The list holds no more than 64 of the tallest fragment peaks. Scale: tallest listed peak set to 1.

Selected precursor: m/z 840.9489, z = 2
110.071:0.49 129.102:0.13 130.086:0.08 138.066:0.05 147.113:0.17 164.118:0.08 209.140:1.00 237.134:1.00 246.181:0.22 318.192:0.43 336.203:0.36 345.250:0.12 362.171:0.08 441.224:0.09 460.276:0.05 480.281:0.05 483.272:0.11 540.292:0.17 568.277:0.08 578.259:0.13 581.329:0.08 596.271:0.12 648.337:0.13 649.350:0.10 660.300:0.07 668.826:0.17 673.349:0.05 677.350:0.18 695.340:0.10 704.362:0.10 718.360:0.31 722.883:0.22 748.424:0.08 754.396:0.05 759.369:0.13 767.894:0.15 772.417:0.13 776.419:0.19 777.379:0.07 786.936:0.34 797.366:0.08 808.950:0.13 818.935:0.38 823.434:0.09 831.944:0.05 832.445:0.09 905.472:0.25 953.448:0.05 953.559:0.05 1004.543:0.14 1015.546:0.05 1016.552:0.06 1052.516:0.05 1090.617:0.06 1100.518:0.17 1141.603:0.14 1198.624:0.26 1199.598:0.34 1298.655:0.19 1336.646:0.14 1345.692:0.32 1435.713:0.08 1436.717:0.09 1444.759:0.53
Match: HVVFGHVKEGMDVVK
P(correct): 99%
Not ruled out: none close
Molecular formula: C76H121N21O20S; Precursor error: +0.9 ppm; Bonds covered: 13 of 14; Organism: Homo sapiens; Neutral mass: 1679.883 Da; Order not shown by the fragments: G10-M11
Peak labels: immonium H (110.07); y1-18 (129.10); y1-17 (130.09); y1 (147.11); a2 (209.14); b2 (237.13); y2 (246.18); b3-18 (318.19); b3 (336.20); y3 (345.25); int. VFGH (441.22); y4 (460.28); b4 (483.27); b5 (540.29); y6 (648.34); b12(2+) (668.83); y12(2+) (673.35); b6 (677.35); b13(2+) (718.36); y13(2+) (722.88); a7 (748.42); y7-18 (759.37); b14(2+) (767.89); y14(2+) (772.42); b7 (776.42); y7 (777.38); parent-18(2+) (831.94); parent-18(2+) 13C (832.45); y8 (905.47); y9 (1004.54); b9-18 (1015.55); b9-18 13C (1016.55); y10 (1141.60); y11 (1198.62); b12 (1336.65); y12 (1345.69); b13 (1435.71); b13 13C (1436.72); y13 (1444.76)

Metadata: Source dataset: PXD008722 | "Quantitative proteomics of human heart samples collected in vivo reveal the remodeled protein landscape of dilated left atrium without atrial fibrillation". The specimen is from Homo sapiens. Sample conditions: material: right atrium biopsy; clinical group: mitral valve regurgitation; fraction: 8. Proteolysis was carried out with trypsin. Instrument and fragmentation method: Q Exactive, HCD.